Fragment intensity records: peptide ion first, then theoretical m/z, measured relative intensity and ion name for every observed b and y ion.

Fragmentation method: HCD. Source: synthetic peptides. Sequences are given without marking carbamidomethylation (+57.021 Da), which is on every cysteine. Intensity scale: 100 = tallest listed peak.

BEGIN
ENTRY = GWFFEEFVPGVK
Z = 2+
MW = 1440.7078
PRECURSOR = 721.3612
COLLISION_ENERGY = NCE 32
147.113 [4] = y1
244.108 [56] = b2
246.181 [2] = y2
303.203 [3] = y3
391.176 [13] = b3
400.255 [100] = y4
499.324 [9] = y5
538.245 [1] = b4
646.392 [8] = y6
775.435 [12] = y7
796.330 [1] = b6
904.477 [19] = y8
1051.546 [18] = y9
1198.614 [9] = y10
END

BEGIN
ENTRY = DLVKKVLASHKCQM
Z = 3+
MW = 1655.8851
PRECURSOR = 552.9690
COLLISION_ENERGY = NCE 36
150.058 [38] = y1
229.118 [100] = b2
278.117 [8] = y2
328.187 [13] = b3
342.226 [2] = b6²⁺
352.154 [14] = y5²⁺
395.670 [14] = y6²⁺
398.768 [4] = b7²⁺
431.189 [8] = y7²⁺
438.148 [11] = y3
487.731 [6] = y8²⁺
537.265 [4] = y9²⁺
546.332 [10] = b10²⁺
566.242 [23] = y4
584.377 [9] = b5
601.313 [26] = y10²⁺
610.380 [12] = b11²⁺
665.360 [31] = y11²⁺
683.445 [10] = b6
690.395 [7] = b12²⁺
703.301 [14] = y5
714.894 [21] = y12²⁺
754.424 [6] = b13²⁺
790.333 [16] = y6
861.371 [15] = y7
867.566 [3] = b8
954.598 [1] = b9
974.455 [8] = y8
1073.523 [6] = y9
1091.657 [1] = b10
1201.618 [2] = y10
END

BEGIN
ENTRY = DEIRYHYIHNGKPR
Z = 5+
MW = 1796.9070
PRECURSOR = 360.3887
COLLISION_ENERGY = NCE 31
136.589 [10] = y2²⁺
175.119 [52] = y1
191.115 [2] = y5³⁺
229.148 [3] = y4²⁺
245.077 [3] = b2
272.172 [100] = y2
286.169 [7] = y5²⁺
328.851 [3] = y8³⁺
354.699 [40] = y6²⁺
374.537 [9] = y9³⁺
400.267 [5] = y3
411.241 [11] = y7²⁺
457.288 [28] = y4
480.925 [3] = y11³⁺
492.772 [12] = y8²⁺
514.262 [3] = b4
561.302 [3] = y9²⁺
571.331 [28] = y5
708.390 [9] = y6
814.384 [3] = b6
END

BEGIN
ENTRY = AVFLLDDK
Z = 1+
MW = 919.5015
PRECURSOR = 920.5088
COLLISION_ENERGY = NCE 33
147.113 [7] = y1
171.113 [20] = b2
262.140 [29] = y2
318.181 [100] = b3
377.167 [29] = y3
431.265 [25] = b4
490.251 [34] = y4
544.349 [3] = b5
603.335 [19] = y5
659.376 [1] = b6
750.403 [18] = y6
849.472 [2] = y7
END

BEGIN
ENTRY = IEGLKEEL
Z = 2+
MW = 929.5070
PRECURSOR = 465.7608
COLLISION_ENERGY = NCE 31
132.102 [37] = y1
243.134 [89] = b2
300.155 [25] = b3
390.187 [4] = y3
518.282 [70] = y4
631.366 [10] = y5
670.377 [22] = b6
688.388 [100] = y6
799.420 [55] = b7
817.430 [78] = y7
END

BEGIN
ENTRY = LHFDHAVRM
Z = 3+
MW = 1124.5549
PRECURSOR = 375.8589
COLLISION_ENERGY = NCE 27
150.058 [8] = y1
238.636 [4] = y4²⁺
251.150 [47] = b2
306.159 [10] = y2
307.166 [53] = y5²⁺
325.656 [18] = b5²⁺
364.679 [12] = y6²⁺
405.228 [38] = y3
438.213 [73] = y7²⁺
476.265 [92] = y4
506.743 [100] = y8²⁺
513.246 [12] = b4
613.324 [30] = y5
728.351 [30] = y6
875.419 [17] = y7
END

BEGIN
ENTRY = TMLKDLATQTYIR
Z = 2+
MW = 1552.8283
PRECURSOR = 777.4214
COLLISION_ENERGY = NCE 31
175.119 [13] = y1
233.095 [58] = b2
288.203 [4] = y2
346.180 [11] = b3
451.266 [6] = y3
474.274 [4] = b4
552.314 [6] = y4
589.301 [21] = b5
604.835 [36] = y10²⁺
661.377 [28] = y11²⁺
680.373 [10] = y5
702.385 [10] = b6
726.898 [7] = y12²⁺
773.423 [5] = b7
781.420 [33] = y6
852.457 [50] = y7
965.541 [42] = y8
1002.529 [3] = b9
1080.568 [100] = y9
1208.663 [40] = y10
1321.747 [17] = y11
END

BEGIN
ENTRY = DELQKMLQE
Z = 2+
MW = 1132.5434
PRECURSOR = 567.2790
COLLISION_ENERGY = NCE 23
148.060 [47] = y1
245.077 [100] = b2
276.119 [31] = y2
358.161 [28] = b3
373.181 [3] = b6²⁺
388.702 [1] = y6²⁺
389.203 [9] = y3
429.723 [7] = b7²⁺
445.244 [35] = y7²⁺
486.219 [14] = b4
493.752 [19] = b8²⁺
520.244 [7] = y4
614.314 [3] = b5
648.339 [31] = y5
745.355 [19] = b6
776.397 [39] = y6
858.439 [46] = b7
889.481 [34] = y7
986.498 [24] = b8
END

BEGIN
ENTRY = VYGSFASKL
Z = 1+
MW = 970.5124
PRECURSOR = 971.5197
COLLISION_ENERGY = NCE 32
260.197 [81] = y2
263.139 [66] = b2
320.160 [45] = b3
347.229 [100] = y3
407.193 [50] = b4
418.266 [92] = y4
554.261 [22] = b5
565.334 [53] = y5
625.298 [29] = b6
652.366 [28] = y6
709.388 [70] = y7
712.330 [16] = b7
840.425 [31] = b8
872.451 [42] = y8
END

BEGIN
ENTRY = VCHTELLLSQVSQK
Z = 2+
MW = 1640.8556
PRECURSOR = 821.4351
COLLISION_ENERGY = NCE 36
147.113 [50] = y1
275.171 [21] = y2
362.203 [100] = y3
397.165 [54] = b3
461.272 [38] = y4
498.213 [15] = b4
589.330 [15] = y5
627.255 [30] = b5
676.362 [63] = y6
740.340 [38] = b6
789.446 [23] = y7
853.424 [47] = b7
902.531 [28] = y8
966.508 [22] = b8
1144.657 [24] = y10
1245.705 [28] = y11
END

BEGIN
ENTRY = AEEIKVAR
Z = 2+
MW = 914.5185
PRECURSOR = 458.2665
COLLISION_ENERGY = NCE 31
175.119 [17] = y1
201.087 [79] = b2
237.163 [7] = y4²⁺
246.156 [19] = y2
293.705 [9] = y5²⁺
330.130 [45] = b3
345.224 [50] = y3
358.227 [14] = y6²⁺
422.748 [25] = y7²⁺
443.214 [3] = b4
473.319 [100] = y4
586.404 [69] = y5
715.446 [90] = y6
844.489 [12] = y7
END